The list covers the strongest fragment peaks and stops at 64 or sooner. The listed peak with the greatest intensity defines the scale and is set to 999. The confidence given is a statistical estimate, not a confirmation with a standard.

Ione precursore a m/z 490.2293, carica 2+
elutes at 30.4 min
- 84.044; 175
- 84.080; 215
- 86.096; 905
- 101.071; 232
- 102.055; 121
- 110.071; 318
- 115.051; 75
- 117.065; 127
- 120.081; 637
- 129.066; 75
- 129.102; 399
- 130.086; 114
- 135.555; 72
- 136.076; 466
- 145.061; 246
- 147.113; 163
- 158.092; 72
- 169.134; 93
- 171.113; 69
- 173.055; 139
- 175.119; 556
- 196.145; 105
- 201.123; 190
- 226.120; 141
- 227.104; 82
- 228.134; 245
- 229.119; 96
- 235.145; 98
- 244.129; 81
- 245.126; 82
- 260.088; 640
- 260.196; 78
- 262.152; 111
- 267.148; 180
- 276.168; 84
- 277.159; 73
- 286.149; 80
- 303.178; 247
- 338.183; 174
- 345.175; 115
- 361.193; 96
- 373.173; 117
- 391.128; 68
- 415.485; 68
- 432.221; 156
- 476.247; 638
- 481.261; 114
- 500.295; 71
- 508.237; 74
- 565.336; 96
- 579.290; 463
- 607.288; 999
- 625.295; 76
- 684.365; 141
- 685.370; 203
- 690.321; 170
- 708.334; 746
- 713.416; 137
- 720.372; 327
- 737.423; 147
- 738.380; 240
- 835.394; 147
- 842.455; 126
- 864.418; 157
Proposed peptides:
- SGDLMSVDR: 0.99
Molecular formula: C38H66N12O16S
Precursor error: +0.0 ppm
Explained intensity: 36%
Bond coverage: 5 of 8
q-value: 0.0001
From protein: AMP-binding enzyme (TGME49_224890, S8F0J5)
Species: Toxoplasma gondii
Residues the ladder does not order: S1-G2, S6-D8
Assigned peaks:
86.096	imm(L/I)
117.065	a2
145.061	b2
158.092	y1-NH3
175.119	y1
260.088	b3
345.175	a4
373.173	b4
476.247	y4
607.288	y5
720.372	y6
835.394	y7

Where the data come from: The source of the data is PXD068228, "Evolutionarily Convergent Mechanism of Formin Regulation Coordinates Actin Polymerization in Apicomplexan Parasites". Organism(s): Toxoplasma gondii ME49. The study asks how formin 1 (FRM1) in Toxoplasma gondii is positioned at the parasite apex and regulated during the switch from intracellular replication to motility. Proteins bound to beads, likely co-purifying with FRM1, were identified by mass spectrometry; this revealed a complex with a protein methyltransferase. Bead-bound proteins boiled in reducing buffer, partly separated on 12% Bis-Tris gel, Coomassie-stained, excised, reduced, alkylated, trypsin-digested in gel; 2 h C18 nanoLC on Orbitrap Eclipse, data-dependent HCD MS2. Sample details: strain: ME49; extract: in-gel tryptic digest. Digest: trypsin. Data were collected on Orbitrap Eclipse.